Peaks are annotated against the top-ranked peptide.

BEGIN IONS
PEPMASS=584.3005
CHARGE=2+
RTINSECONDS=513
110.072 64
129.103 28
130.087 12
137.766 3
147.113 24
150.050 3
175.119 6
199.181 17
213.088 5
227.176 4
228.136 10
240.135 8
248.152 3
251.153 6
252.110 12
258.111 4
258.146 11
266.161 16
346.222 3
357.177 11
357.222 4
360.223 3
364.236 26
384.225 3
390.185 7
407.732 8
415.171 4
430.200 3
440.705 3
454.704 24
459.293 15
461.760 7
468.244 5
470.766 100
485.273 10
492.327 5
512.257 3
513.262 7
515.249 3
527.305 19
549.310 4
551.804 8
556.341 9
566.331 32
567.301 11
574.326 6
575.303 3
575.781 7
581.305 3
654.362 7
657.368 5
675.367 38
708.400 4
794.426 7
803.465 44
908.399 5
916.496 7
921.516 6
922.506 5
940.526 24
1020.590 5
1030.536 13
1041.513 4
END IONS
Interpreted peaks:
- Imm-H, 110.072
- y1-18, 129.103
- b7(2+), 454.704
- y1, 147.113
- y8, 1030.536
- b2, 252.110
- y1-17, 130.087
- precursor-17(2+), 575.781
- y7, 916.496
- b6(2+), 390.185
- y5, 654.362
- b7, 908.399
- b3, 415.171
- precursor-18(2+), 575.303
Sequence: HNYVHQEIK
Confidence in the match: confident
Modified residues: none | Molecular formula: C52H78N16O15 | Calculated mass: 1166.5833 Da | Precursor mass error: +2.7 ppm | Explained intensity: 28% | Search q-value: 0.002 | Precursor neutral mass: 1166.586 Da | Residues the ladder does not order: H5-Q6
Likely interfering peptide: ILHKTDVGGVK [z=2] - b2 227.176, y4 360.223, b3 364.236, y5 459.293, b4 492.327, y6 574.326, y7 675.367, y8 803.465, b9 921.516, y9 940.526, b10 1020.590

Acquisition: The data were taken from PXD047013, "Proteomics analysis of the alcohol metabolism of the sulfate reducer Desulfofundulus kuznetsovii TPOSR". The analysed material came from Desulfofundulus sp. TPOSR. The peptides come from proteins digested with trypsin. Which instrument and fragmentation? Orbitrap Exploris 480 and HCD.